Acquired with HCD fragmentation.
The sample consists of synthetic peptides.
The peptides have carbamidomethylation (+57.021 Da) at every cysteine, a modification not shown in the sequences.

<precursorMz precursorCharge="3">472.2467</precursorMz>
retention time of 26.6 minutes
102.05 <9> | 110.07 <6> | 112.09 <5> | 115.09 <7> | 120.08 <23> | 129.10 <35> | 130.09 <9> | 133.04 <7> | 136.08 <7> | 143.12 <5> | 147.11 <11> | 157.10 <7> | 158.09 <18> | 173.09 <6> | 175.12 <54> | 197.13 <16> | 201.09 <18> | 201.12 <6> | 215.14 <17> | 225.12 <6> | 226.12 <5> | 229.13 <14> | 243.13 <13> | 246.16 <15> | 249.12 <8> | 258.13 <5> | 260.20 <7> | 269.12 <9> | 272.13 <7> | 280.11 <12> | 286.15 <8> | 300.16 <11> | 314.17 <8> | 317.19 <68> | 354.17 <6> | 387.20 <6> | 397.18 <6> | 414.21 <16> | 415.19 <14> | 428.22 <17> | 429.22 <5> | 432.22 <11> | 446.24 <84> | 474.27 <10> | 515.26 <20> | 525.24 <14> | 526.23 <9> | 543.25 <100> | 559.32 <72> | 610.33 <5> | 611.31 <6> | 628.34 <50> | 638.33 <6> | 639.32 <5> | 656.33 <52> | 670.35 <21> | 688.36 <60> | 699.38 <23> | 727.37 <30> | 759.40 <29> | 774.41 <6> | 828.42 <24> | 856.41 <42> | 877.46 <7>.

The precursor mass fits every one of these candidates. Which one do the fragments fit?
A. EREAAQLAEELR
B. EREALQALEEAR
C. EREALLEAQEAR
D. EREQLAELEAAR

Best fit: D
Ion matches (b and y): 3 for A, 7 for B, 5 for C and 14 for D.

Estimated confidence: 99%
Annotation:
a1	102.05
immonium R-NH3	112.09
y1-NH3	158.09
internal AE-CO	173.09
y1	175.12
internal AE	201.09
internal EL-CO	215.14
internal EL-H2O	225.12
y2-NH3	229.13
internal EL	243.13
y2	246.16
b2-NH3	269.12
b4++	272.13
b2	286.15
y3-NH3	300.16
internal LAE	314.17
y3	317.19
a3	387.20
b3-H2O	397.18
internal REQ	414.21
b3	415.19
y4-H2O	428.22
y4	446.24
a4	515.26
b4-H2O	525.24
b4	543.25
y5	559.32
a5	628.34
b5-H2O	638.33
b5	656.33
y6-H2O	670.35
y6	688.36
a6	699.38
b6	727.37
y7	759.40
a7	828.42
b7	856.41